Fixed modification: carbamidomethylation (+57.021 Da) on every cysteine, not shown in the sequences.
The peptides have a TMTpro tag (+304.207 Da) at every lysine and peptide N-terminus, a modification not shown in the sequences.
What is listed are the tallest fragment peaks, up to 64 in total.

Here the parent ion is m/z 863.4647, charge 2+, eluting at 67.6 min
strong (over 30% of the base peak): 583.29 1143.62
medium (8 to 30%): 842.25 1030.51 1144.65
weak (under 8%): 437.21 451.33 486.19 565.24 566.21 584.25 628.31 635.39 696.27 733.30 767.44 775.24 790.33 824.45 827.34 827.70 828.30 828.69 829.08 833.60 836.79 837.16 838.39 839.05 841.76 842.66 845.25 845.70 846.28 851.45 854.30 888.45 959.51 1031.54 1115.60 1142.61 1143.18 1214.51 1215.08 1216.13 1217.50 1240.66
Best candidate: DHAFIAALPPQNQ (99%)
PTMs: only the fixed ones; Theoretical neutral mass: 1724.9171 Da; Precursor mass error: -1.3 ppm; Share of listed intensity explained: 75%; Bonds covered: 5 of 12; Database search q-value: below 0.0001; From protein: Ferredoxin (KY5_5241, A0A291QEX3); Location: 94-106; Organism: Streptomyces formicae; Neutral mass: 1724.915 Da; Residues whose order the peaks leave open: D1-I5, P10-Q13
Peak annotations:
- y4, 486.19
- y5-NH3, 566.21
- y5, 583.29
- y5 isotope, 584.25
- y6, 696.27
- y7, 767.44
- b5, 888.45
- b6, 959.51
- b7, 1030.51
- b7 isotope, 1031.54
- b8, 1143.62
- b8 isotope, 1144.65
- b9, 1240.66

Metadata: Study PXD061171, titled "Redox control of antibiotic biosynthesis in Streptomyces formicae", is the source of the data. Sample source (organism): Streptomyces formicae. Experimental condition: material: whole-cell biomass; medium: SFM agar; time: 5 days growth. The digesting enzyme was trypsin. Note that the data were acquired on Orbitrap Eclipse with CID fragmentation. Fragment m/z values are accurate only to about 0.5.